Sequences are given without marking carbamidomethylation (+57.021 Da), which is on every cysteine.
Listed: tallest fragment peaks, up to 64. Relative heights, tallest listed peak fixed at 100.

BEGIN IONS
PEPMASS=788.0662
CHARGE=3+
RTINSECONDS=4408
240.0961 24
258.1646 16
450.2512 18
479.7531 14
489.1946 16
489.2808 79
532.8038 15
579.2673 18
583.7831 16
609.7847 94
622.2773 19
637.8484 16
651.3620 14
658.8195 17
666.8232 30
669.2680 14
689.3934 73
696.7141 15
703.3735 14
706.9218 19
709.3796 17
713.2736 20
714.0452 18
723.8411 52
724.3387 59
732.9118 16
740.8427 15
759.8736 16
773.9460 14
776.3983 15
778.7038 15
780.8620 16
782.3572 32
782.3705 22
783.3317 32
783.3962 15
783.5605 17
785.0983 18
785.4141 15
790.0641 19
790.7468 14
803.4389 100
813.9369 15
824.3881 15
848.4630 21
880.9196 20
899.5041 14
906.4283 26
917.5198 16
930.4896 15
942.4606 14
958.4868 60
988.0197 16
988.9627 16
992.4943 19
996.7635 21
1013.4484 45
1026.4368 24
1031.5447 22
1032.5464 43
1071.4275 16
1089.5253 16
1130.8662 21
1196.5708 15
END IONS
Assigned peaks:
- 803.4389: y7
- 609.7847: b11^2
- 489.2808: y4
- 689.3934: y6
- 958.4868: b9
- 724.3387: b13^2 isotope
- 723.8411: b13^2
- 1031.5447: y9
- 880.9196: b16^2
- 992.4943: b18-H2O^2
- 450.2512: y8-NH3^2
- 1089.5253: b10
- 489.1946: b5
- 930.4896: a9
- 785.4141: y7-H2O
- 479.7531: b9^2
- 899.5041: y8-NH3
Possible identities:
* TTGNDKIEVMELDLNSLQSVR (0.99)
Mods: none
Monoisotopic mass: 2361.1846 Da
Precursor error: -3.3 ppm
Explained intensity: 43%
Cleavages seen: 10 of 20
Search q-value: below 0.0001
Neutral mass: 2361.177 Da

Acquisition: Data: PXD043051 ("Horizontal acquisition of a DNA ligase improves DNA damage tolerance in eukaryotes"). The sample analysed here came from Adineta vaga. The enzyme used for digestion was trypsin. Note that the instrument was timsTOF Pro.